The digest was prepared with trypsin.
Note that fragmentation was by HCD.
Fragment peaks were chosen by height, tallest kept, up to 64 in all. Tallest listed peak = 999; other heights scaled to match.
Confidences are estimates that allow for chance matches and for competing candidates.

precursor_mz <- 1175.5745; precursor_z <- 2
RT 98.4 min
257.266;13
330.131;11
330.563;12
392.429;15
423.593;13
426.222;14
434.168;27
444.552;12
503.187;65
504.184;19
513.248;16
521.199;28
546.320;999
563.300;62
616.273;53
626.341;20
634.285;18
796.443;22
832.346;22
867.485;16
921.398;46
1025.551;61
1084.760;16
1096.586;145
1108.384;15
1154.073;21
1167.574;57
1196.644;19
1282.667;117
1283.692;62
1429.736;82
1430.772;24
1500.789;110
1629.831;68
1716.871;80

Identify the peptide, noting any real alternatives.
[+43.0058]-NFESLSEAFSVASAAAVLSHNR (high, 99%)

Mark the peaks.
426.222 [y3]; 434.168 [b3]; 503.187 [b4-H2O]; 513.248 [y4]; 521.199 [b4]; 616.273 [b5-H2O]; 626.341 [y5]; 634.285 [b5]; 796.443 [y7]; 832.346 [b7-H2O]; 867.485 [y8]; 921.398 [b8]; 1025.551 [y10]; 1096.586 [y11]; 1500.789 [y15]; 1629.831 [y16]; 1716.871 [y17]

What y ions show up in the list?
y3, y4, y5, y7, y8, y10, y11, y15, y16 and y17.